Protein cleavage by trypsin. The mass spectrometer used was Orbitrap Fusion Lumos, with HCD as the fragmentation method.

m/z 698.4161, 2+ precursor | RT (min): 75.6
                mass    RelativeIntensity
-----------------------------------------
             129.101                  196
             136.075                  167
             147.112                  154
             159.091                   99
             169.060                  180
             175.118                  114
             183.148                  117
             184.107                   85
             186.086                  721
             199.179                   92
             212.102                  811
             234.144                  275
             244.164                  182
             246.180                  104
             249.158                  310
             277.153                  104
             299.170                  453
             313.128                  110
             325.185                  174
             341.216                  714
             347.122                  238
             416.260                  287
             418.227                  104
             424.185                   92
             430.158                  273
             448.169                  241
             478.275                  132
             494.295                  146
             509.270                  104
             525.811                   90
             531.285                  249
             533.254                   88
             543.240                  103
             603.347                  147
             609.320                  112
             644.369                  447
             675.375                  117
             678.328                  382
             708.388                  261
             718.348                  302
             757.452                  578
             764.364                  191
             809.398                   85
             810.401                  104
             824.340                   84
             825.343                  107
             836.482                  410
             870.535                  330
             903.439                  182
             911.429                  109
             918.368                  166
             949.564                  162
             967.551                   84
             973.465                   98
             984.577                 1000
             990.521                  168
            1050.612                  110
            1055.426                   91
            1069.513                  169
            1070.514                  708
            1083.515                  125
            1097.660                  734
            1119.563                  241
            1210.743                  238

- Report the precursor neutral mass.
  Applying (m/z − 1.00728) × 2 yields 1394.818 Da.

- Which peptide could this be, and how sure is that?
  GQIINLLLDLQR
Match confidence: high, 99%

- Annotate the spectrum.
  y1 175.118; y3 416.260; y4 531.285; y5 644.369; y6 757.452; y7 870.535; y8 984.577; y9 1097.660; y10 1210.743; b2 186.086; b3 299.170; y8-NH3 967.551; b2-NH3 169.060; b5-NH3 509.270; internal IIN 341.216

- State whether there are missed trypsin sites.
  There are none.

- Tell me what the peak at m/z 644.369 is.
  Ion y5 is the peak at m/z 644.369: the last 5 residues (LDLQR), charge 1+.

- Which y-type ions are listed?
  y1, y3, y4, y5, y6, y7, y8, y9 and y10.

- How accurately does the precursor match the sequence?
  With a calculated m/z of 698.4196, the error comes to -4.9 ppm.